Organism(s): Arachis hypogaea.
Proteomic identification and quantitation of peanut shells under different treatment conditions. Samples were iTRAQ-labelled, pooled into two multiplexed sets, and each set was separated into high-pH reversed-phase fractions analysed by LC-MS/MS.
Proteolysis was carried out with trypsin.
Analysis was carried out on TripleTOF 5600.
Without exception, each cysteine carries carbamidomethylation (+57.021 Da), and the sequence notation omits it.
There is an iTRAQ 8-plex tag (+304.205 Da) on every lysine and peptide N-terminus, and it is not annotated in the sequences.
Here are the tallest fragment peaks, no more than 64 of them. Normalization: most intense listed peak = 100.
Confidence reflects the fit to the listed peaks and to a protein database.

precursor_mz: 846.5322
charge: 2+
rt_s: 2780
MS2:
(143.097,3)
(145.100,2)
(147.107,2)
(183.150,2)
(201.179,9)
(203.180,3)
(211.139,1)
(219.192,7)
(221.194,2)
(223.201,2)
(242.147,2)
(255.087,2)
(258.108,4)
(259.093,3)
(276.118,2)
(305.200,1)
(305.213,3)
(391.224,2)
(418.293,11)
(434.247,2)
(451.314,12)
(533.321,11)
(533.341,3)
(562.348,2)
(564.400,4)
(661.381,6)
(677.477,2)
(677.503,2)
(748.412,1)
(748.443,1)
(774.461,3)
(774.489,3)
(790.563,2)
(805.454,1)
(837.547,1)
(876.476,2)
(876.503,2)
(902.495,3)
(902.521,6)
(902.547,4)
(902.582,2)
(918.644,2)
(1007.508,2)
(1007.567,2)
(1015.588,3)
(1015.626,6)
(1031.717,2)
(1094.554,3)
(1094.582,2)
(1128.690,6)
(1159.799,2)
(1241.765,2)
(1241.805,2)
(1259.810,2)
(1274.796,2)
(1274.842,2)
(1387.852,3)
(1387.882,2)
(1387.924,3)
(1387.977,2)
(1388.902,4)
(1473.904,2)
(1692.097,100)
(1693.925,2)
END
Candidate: LDQLQLLLK (very strong)
Precursor error: -18.2 ppm
Bond coverage: 8 of 8
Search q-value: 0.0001
Neutral mass: 1691.050 Da
Order not fixed by the main ion series: none
Fragment annotation: 451.314 -> y1 | 418.293 -> b1 | 533.321 -> b2 | 902.521 -> b5 | 1015.626 -> b6 | 661.381 -> b3 | 1128.690 -> b7 | 564.400 -> y2 | 305.213 -> tag ion | 774.461 -> b4 | 1031.717 -> y6 | 1241.765 -> b8 | 677.477 -> y3 | 918.644 -> y5 | 790.563 -> y4 | 1274.796 -> y8 | 837.547 -> p-18^2+